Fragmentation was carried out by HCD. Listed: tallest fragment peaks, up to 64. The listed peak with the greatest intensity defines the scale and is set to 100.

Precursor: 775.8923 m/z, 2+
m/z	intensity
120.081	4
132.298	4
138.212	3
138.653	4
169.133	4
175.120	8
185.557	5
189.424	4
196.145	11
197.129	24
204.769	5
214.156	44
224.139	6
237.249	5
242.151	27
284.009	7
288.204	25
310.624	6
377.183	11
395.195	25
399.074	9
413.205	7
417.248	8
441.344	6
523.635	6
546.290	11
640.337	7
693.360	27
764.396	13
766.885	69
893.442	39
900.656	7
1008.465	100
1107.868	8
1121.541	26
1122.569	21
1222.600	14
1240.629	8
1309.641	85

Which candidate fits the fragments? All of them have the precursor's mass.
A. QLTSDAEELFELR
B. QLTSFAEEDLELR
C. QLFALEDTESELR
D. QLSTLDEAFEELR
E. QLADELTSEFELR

Choice D (QLSTLDEAFEELR). Tally of matched b and y ions: 6 for A, 6 for B, 5 for C, 11 for D and 6 for E.

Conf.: 99%
Matched peaks: imm(F) at 120.081 | y1 at 175.120 | a2 at 214.156 | b2-H2O at 224.139 | b2 at 242.151 | y2 at 288.204 | b4-NH3 at 413.205 | y3 at 417.248 | y4 at 546.290 | b6-H2O at 640.337 | y5 at 693.360 | y6 at 764.396 | precursor-H2O++ at 766.885 | y7 at 893.442 | y8 at 1008.465 | y10 at 1222.600 | y11 at 1309.641